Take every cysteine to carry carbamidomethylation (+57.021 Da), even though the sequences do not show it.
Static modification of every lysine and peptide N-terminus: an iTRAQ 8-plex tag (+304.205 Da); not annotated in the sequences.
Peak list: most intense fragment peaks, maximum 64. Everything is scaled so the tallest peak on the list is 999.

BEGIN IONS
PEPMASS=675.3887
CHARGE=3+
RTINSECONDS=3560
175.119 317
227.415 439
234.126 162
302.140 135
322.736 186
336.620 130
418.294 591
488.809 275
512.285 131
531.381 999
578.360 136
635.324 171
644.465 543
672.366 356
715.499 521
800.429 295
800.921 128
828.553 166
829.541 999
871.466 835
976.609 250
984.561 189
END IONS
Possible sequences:
#1 ILLANFLAQTEALM[Oxidation]R | 99%
Chemical formula: C84[13C]7H154N23[15N]O25S
Calculated monoisotopic mass: 2023.1443 Da
Precursor mass error: -0.0 ppm
Share of listed intensity explained: 74%
Bonds covered: 8 of 14
Ion assignments:
mz,ion
175.119,y1
418.294,b1
531.381,b2
635.324,y5
644.465,b3
672.366,y6-CH4SO
715.499,b4
800.429,y7-CH4SO
829.541,b5
871.466,y8-CH4SO
976.609,b6

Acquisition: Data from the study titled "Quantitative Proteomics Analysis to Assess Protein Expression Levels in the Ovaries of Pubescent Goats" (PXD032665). The material is from Capra hircus. Recorded for this sample: strain: Anhui white goat; material: ovary; itraq mix: prepubertal and pubertal ovaries. enzyme=trypsin. Recorded on Q Exactive HF.